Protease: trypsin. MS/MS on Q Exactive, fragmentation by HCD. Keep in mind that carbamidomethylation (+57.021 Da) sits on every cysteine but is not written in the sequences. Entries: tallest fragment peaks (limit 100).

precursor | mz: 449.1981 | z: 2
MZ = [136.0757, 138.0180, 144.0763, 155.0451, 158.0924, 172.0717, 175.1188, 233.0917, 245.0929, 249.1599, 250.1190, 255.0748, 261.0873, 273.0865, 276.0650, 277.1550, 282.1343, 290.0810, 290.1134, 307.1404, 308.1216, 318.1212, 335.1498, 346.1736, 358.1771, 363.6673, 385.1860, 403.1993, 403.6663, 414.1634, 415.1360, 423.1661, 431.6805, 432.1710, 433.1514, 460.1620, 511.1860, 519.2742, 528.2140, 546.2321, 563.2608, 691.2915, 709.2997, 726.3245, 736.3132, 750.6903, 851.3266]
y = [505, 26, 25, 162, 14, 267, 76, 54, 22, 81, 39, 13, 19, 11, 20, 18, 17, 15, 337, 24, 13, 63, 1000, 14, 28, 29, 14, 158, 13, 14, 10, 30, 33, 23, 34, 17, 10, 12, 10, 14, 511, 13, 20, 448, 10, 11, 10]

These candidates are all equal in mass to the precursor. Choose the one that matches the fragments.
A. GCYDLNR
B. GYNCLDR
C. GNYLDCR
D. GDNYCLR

Pick C, GNYLDCR. Matched b and y ions stand at 1 for A, 3 for B, 7 for C and 1 for D.

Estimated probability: 0.95
Peaks accounted for: 175.1188 (y1), 335.1498 (y2), 563.2608 (y4), 282.1343 (y4 2+), 726.3245 (y5), 363.6673 (y5 2+), 172.0717 (b2), 158.0924 (y1-NH3), 318.1212 (y2-NH3), 432.1710 (y3-H2O), 433.1514 (y3-NH3), 546.2321 (y4-NH3), 709.2997 (y5-NH3), 155.0451 (b2-NH3), 144.0763 (a2), 307.1404 (a3), 249.1599 (internal YL-CO), 276.0650 (internal DC), 277.1550 (internal YL), 136.0757 (immonium Y)